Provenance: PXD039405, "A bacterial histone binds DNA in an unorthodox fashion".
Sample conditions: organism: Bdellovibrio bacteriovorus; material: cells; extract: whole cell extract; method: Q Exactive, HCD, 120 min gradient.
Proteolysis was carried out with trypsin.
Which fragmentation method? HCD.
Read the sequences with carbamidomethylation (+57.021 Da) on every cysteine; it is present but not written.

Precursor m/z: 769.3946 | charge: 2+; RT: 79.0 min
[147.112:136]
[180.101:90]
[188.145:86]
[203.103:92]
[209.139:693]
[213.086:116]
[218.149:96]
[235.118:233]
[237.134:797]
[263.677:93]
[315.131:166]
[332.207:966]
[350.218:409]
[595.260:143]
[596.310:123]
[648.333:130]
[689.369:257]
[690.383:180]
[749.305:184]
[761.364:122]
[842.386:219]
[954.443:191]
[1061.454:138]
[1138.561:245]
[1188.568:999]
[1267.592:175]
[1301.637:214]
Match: HVIPHFTIMDEAK
Match probability: 0.99
Modifications: none; Calculated monoisotopic mass: 1536.7759 Da; Matched intensity: 67%; Precursor neutral mass: 1536.775 Da
What each peak is: 147.11 y1, 218.15 y2, 954.44 y8, 1188.57 y10, 1301.64 y11, 237.13 b2, 350.22 b3, 596.31 b10²⁺, 332.21 b3-H2O, 209.14 a2, 235.12 internal PH